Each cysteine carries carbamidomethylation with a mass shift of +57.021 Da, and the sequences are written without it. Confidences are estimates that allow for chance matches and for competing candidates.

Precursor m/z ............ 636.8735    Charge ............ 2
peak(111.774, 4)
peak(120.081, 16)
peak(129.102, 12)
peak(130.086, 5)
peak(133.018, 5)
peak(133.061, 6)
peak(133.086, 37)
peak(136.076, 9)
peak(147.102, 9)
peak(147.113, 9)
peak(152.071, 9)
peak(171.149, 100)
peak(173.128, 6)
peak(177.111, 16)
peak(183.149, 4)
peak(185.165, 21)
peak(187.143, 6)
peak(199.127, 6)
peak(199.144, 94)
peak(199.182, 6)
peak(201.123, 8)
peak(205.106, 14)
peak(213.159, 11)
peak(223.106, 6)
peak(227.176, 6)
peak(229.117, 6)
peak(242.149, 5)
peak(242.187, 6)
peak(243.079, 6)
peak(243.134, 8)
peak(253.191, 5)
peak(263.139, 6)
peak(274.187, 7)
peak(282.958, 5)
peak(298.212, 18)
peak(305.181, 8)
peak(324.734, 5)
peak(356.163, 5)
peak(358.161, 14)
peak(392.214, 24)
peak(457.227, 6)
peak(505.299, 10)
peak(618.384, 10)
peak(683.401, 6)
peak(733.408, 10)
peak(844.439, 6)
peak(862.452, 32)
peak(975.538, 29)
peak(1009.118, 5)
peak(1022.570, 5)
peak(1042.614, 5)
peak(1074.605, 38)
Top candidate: VVVIEDLISTGK [very high, 99%]
Monoisotopic mass: 1271.7337 Da; Precursor mass error: -1.0 ppm; Neutral mass: 1271.732 Da; Residues the ladder does not order: T10-G11
Fragment matches:
ion	m/z
y1	147.113
y3	305.181
y4	392.214
y5	505.299
y6	618.384
y7	733.408
y8	862.452
y9	975.538
y10	1074.605
b2	199.144
b3	298.212
y1-H2O	129.102
y1-NH3	130.086
y8-H2O	844.439
a2	171.149
int(IS-CO)	173.128
int(VI-CO)	185.165
int(LI-CO)	199.182
int(IS)	201.123
int(VI)	213.159
int(LI)	227.176
int(DL)	229.117
int(IE)	243.134
int(IED)	358.161
int(VIED)	457.227

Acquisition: Proteolytic enzyme: trypsin. How were the spectra acquired? On Q Exactive HF, using HCD.